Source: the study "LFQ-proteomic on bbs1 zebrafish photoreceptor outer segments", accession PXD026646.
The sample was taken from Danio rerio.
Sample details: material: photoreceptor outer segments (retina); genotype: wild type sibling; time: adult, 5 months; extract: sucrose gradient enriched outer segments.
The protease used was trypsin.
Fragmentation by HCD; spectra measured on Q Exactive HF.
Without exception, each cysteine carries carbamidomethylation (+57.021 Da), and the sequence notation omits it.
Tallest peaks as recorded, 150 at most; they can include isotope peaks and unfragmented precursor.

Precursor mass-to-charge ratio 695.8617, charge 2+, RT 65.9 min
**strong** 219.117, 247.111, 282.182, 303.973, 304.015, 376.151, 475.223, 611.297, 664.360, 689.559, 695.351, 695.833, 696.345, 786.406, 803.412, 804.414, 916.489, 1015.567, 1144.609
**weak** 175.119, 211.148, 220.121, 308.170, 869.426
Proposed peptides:
  M(ox)VEVIPTLTDEK (strong, 90%)
Calculated monoisotopic mass: 1389.7061 Da
Error: +1.9 ppm
Protein match: Target of Myb protein 1 isoform 1 (tom1, A0A0R4IY33)
Species: Danio rerio
Precursor neutral mass: 1389.709 Da
Residues the ladder does not order: M1-V2, P6-T7, L8-K12
Labelled peaks:
219.117  a2
220.121  a2 isotope
247.111  b2
376.151  b3
475.223  b4
786.406  b7
803.412  y7
804.414  y7 isotope
916.489  y8
1015.567  y9
1144.609  y10